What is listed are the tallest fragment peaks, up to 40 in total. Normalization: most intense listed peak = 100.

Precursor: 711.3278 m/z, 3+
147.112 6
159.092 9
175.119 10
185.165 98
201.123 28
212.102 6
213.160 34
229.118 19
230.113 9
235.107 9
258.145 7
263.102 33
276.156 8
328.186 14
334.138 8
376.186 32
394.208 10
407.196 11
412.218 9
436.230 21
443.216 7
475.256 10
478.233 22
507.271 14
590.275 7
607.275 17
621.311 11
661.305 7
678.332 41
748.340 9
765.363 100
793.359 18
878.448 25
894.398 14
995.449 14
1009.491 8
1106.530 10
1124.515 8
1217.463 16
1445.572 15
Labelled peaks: 147.112 y1; 159.092 immonium W; 185.165 a2; 213.160 b2; 258.145 y2-H2O; 276.156 y2; 328.186 int. DIV; 376.186 int. IFD; 407.196 y3; 443.216 int. DIVD; 475.256 b4; 478.233 y4; 607.275 y5; 793.359 y6; 894.398 y7; 995.449 y8; 1217.463 y9; 1445.572 y11
Leading candidate: VIFDIVDLC[+119.0041]TTWEAMEK - 0.90
Theoretical neutral mass: 2130.9676 Da
Error: -2.8 ppm
Taxon: Homo sapiens

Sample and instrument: Source species: Homo sapiens. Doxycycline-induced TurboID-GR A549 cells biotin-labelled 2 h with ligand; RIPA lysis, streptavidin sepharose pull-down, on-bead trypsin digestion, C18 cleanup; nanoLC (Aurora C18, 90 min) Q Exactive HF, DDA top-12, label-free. Recorded for this sample: strain: A549; material: cells; extract: streptavidin pull-down of biotinylated proteins. The digest was prepared with trypsin. Recorded with HCD fragmentation (instrument: Q Exactive HF).